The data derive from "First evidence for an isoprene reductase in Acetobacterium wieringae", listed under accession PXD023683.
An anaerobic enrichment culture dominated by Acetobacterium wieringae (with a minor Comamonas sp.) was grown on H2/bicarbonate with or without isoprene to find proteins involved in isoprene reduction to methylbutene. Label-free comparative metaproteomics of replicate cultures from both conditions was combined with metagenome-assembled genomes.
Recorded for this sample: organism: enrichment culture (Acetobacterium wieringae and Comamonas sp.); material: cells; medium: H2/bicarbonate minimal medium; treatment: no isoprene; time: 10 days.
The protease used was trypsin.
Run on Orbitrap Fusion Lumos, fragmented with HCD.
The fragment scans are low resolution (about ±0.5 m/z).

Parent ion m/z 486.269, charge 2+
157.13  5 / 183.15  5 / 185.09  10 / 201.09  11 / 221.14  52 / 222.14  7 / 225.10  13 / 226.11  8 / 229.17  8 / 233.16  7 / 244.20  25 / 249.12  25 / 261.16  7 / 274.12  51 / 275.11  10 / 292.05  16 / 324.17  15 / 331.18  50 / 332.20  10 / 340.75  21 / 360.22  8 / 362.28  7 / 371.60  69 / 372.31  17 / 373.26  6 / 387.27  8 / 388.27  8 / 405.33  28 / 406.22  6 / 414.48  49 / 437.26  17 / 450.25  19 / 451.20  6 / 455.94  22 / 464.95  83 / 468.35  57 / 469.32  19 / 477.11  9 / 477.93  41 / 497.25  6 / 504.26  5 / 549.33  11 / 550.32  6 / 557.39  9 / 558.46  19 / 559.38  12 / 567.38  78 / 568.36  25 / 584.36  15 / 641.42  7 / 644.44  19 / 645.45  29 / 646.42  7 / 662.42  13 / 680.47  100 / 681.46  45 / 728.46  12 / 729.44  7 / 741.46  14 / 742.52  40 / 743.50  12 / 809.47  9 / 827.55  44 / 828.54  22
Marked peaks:
mz,ion
244.20,y2 +PK
331.18,y3 +S
468.35,y4 +H
567.38,y5 +V
680.47,y6 +L
340.75,y6++
827.55,y7 +F
414.48,y7++
292.05,b2 +[+43.0058]-TF
405.33,b3 +L
504.26,b4 +V
641.42,b5 +H
728.46,b6 +S
549.33,y5-H2O
662.42,y6-H2O
274.12,b2-H2O
387.27,b3-H2O
406.22,b3 13C
469.32,y4 13C
568.36,y5 13C
681.46,y6 13C
729.44,b6 13C
828.54,y7 13C
Peptide call: [+43.0058]-TFLVHSPK [favoured]